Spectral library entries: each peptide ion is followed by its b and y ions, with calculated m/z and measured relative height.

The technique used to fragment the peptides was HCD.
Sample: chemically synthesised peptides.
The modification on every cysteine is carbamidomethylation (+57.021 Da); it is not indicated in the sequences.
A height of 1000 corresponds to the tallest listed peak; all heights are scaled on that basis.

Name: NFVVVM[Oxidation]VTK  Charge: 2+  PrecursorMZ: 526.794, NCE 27
147.1128; 27 = y1
248.1605; 32 = y2
262.1186; 577 = b2
297.1700; 2 = y5(2+)
346.7042; 26 = y6(2+)
347.2289; 35 = y3
361.1870; 436 = b3
396.2384; 17 = y7(2+)
460.2554; 37 = b4
469.7726; 21 = y8(2+)
494.2643; 85 = y4
559.3239; 5 = b5
593.3327; 310 = y5
692.4011; 912 = y6
706.3593; 4 = b6
791.4695; 1000 = y7
805.4277; 7 = b7
938.5380; 17 = y8

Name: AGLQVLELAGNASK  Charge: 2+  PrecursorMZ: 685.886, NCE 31
129.0659; 18 = b2
147.1128; 33 = y1
234.1448; 92 = y2
242.1499; 392 = b3
305.1819; 73 = y3
370.2085; 309 = b4
419.2249; 57 = y4
469.2769; 184 = b5
476.2463; 323 = y5
547.2834; 335 = y6
582.3610; 40 = b6
660.3675; 371 = y7
711.4036; 41 = b7
789.4101; 540 = y8
824.4876; 9 = b8
895.5247; 7 = b9
902.4942; 1000 = y9
1001.5626; 542 = y10
1129.6212; 115 = y11

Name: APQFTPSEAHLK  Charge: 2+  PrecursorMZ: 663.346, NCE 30
147.1128; 69 = y1
169.0972; 176 = b2
260.1969; 74 = y2
297.1557; 148 = b3
391.2138; 109 = y7(2+)
397.2558; 91 = y3
441.7376; 20 = y8(2+)
444.2242; 152 = b4
468.2929; 110 = y4
533.7513; 77 = b10(2+)
545.2719; 144 = b5
579.3011; 40 = y10(2+)
590.2933; 36 = b11(2+)
597.3355; 32 = y5
627.8275; 626 = y11(2+)
684.3675; 53 = y6
781.4203; 1000 = y7
858.3992; 20 = b8
882.4680; 504 = y8
929.4363; 37 = b9
1029.5364; 602 = y9
1066.4952; 33 = b10
1157.5950; 193 = y10
1254.6477; 9 = y11

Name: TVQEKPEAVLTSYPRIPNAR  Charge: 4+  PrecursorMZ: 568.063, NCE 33
175.1190; 77 = y1
201.1234; 235 = b2
329.1819; 29 = b3
412.2485; 53 = y7(2+)
442.2296; 25 = b8(2+)
457.2518; 34 = y4
458.2245; 15 = b4
493.7802; 32 = y8(2+)
537.2961; 172 = y9(2+)
561.9774; 124 = y15(3+)
567.3053; 20 = b15(3+)
570.3358; 21 = y5
587.8200; 470 = y10(2+)
604.6757; 143 = y16(3+)
605.0000; 140 = b16(3+)
642.3457; 24 = b12(2+)
644.3621; 473 = y11(2+)
647.6899; 19 = y17(3+)
690.3761; 162 = y18(3+)
693.8962; 139 = y12(2+)
723.3989; 43 = y19(3+)
729.4148; 180 = y13(2+)
793.9361; 74 = y14(2+)
842.4625; 1000 = y15(2+)
850.4543; 12 = b15(2+)
883.4520; 59 = b8
906.5099; 107 = y16(2+)
906.9963; 98 = b16(2+)
971.0312; 16 = y17(2+)
982.5204; 31 = b9

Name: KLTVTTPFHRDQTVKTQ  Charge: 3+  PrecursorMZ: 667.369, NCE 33
147.0764; 1000 = y1
242.1863; 119 = b2
248.1241; 264 = y2
343.2340; 42 = b3
376.2191; 167 = y3
442.3024; 31 = b4
475.2875; 18 = y4
648.8566; 15 = b11(2+)
678.8546; 155 = y11(2+)
729.3784; 51 = y12(2+)
779.9023; 126 = y13(2+)
812.9439; 39 = b14(2+)
829.4365; 58 = y14(2+)
876.9914; 22 = b15(2+)
879.9603; 150 = y15(2+)
936.5023; 63 = y16(2+)
975.5218; 18 = y8
1356.7019; 31 = y11

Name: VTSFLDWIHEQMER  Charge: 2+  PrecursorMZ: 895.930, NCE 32
175.1190; 449 = y1
201.1234; 356 = b2
678.8219; 207 = y10(2+)
678.8328; 207 = b11(2+)
692.3032; 391 = y5
752.3561; 152 = y11(2+)
795.8721; 121 = y12(2+)
829.3621; 1000 = y6
942.4462; 570 = y7
1128.5255; 580 = y8
1243.5525; 868 = y9
1356.6365; 484 = y10
1356.6583; 484 = b11

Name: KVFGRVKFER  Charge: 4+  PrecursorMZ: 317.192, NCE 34
175.1190; 522 = y1
226.1186; 24 = y3(2+)
228.1707; 23 = b2
290.1661; 12 = y4(2+)
294.6844; 18 = b5(2+)
297.8435; 10 = y7(3+)
304.1616; 185 = y2
339.7003; 7 = y5(2+)
344.2187; 9 = b6(2+)
346.8663; 60 = y8(3+)
379.8891; 8 = y9(3+)
417.7509; 22 = y6(2+)
446.2616; 551 = y7(2+)
451.2299; 152 = y3
519.7958; 1000 = y8(2+)
579.3250; 60 = y4
588.3616; 68 = b5
678.3933; 51 = y5
687.4301; 25 = b6

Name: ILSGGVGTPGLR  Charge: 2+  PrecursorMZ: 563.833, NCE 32
175.1190; 62 = y1
227.1754; 521 = b2
288.2030; 15 = y2
314.2074; 82 = b3
378.7218; 8 = y8(2+)
428.2504; 33 = b5
442.2773; 168 = y4
450.7485; 35 = y10(2+)
507.2906; 97 = y11(2+)
527.3188; 53 = b6
543.3250; 49 = y5
600.3464; 465 = y6
699.4148; 82 = y7
756.4363; 96 = y8
813.4577; 192 = y9
900.4897; 1000 = y10
1013.5738; 64 = y11

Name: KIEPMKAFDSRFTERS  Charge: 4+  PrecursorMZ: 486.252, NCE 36
106.0499; 64 = y1
242.1863; 23 = b2
262.1510; 42 = y2
371.2289; 56 = b3
398.2090; 124 = y6(2+)
399.7307; 9 = b7(2+)
405.8633; 4 = y10(3+)
435.2324; 3 = b11(3+)
441.7250; 1000 = y7(2+)
448.5616; 42 = y11(3+)
468.2816; 27 = b4
473.2650; 4 = b8(2+)
484.2552; 6 = b12(3+)
492.2412; 35 = y4
492.2418; 35 = y12(3+)
499.2385; 129 = y8(2+)
524.5927; 223 = y13(3+)
530.7784; 20 = b9(2+)
567.6069; 20 = y14(3+)
572.7727; 275 = y9(2+)
574.2944; 5 = b10(2+)
599.3221; 54 = b5
605.3016; 36 = y15(3+)
608.2913; 566 = y10(2+)
639.3097; 31 = y5
652.3450; 9 = b11(2+)
672.3387; 197 = y11(2+)
727.4171; 11 = b6
737.8590; 55 = y12(2+)
786.3854; 144 = y13(2+)
850.9067; 9 = y14(2+)